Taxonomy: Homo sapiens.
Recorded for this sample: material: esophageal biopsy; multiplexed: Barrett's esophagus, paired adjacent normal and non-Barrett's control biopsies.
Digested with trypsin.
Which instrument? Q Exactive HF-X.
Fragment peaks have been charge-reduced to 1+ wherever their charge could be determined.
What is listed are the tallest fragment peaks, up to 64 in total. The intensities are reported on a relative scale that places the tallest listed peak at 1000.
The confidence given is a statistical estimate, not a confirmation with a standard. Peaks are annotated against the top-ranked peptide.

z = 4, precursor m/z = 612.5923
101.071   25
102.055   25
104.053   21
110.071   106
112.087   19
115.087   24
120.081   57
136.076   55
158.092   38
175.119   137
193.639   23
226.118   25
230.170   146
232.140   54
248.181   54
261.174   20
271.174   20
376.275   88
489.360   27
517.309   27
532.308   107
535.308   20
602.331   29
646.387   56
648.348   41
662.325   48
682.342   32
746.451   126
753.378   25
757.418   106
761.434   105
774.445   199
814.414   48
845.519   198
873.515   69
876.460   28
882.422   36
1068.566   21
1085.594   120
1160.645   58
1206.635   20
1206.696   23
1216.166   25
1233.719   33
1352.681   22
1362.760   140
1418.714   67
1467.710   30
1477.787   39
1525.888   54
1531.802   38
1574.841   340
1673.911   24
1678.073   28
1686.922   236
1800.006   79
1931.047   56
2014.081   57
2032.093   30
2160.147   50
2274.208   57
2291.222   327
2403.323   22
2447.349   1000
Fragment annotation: 175.119 (y1 +R) | 517.309 (y4 +TQL) | 648.348 (y5 +M) | 761.434 (y6 +L) | 876.460 (y7 +D) | 1233.719 (y8 +K[TMT6plex]) | 1362.760 (y9 +E) | 1477.787 (y10 +D) | 1574.841 (y11 +P) | 1673.911 (y12 +V) | 193.639 (b1 2+ +[TMT6plex]-R) | 646.387 (b3 +YP) | 774.445 (b4 +Q) | 873.515 (b5 +V) | 1085.594 (b7 +PD) | 1686.922 (b10 +EK[TMT6plex]D) | 1800.006 (b11 +L) | 1931.047 (b12 +M) | 2032.093 (b13 +T) | 2160.147 (b14 +Q) | 158.092 (y1-NH3) | 271.174 (y2-NH3) | 532.308 (b2-NH3) | 757.418 (b4-NH3) | 1068.566 (b7-NH3) | 2014.081 (b13-H2O) | 746.451 (a4) | 845.519 (a5) | 2447.349 (precursor) | 226.118 (internal-PQ) | 602.331 (internal-DEK[TMT6plex]) | 814.414 (internal-PDEK[TMT6plex]D) | 101.071 (imm. Q) | 102.055 (imm. E) | 104.053 (imm. M) | 112.087 (imm. R-NH3) | 136.076 (imm. Y) | 230.170 (tag ion)
Peptide call: [TMT6plex]-RYPQVPDEK[TMT6plex]DLMTQLR [0.99]
PTMs: a TMT 6/10/11-plex tag on the N-terminus and a TMT 6/10/11-plex tag on K9; Molecular formula: C102[13C]8H181N27[15N]2O31S; Calculated monoisotopic mass: 2446.3408 Da; Error: -0.3 ppm; Bond coverage: 14 of 15; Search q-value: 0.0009; Protein's organism: Homo sapiens